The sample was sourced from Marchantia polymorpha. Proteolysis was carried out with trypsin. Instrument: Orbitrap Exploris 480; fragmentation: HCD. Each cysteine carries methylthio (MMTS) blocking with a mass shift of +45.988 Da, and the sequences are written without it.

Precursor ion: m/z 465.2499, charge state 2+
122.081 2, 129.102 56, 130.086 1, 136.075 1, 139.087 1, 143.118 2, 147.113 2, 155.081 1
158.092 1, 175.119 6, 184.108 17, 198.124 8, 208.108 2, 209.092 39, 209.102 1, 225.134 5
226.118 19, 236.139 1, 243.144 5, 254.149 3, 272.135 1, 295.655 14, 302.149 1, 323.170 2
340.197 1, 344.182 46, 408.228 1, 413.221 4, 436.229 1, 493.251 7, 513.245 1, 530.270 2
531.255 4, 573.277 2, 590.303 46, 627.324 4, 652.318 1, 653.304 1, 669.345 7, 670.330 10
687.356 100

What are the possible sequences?
NKPPGFNR
Reliability: secure, 99%
Next best: -

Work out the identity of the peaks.
mz,ion
687.356,y6
344.182,y6++
590.303,y5
226.118,b2-NH3
295.655,y5++
670.330,y6-NH3
493.251,y4
175.119,y1
243.144,b2
225.134,b2-H2O
573.277,y5-NH3
323.170,b3-NH3
436.229,y3
272.135,y2-NH3
340.197,b3
408.228,y7++
513.245,internal PPGFN
158.092,y1-NH3
302.149,internal PGF
155.081,internal PG

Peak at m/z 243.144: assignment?
m/z 243.144 is due to b2, that is, the first 2 residues (NK), charge 1+.

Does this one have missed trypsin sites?
Zero missed sites.

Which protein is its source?
Mechanosensitive ion channel MscS domain-containing protein (AXG93_1774s1370, A0A176W1U8), residues 420 to 427.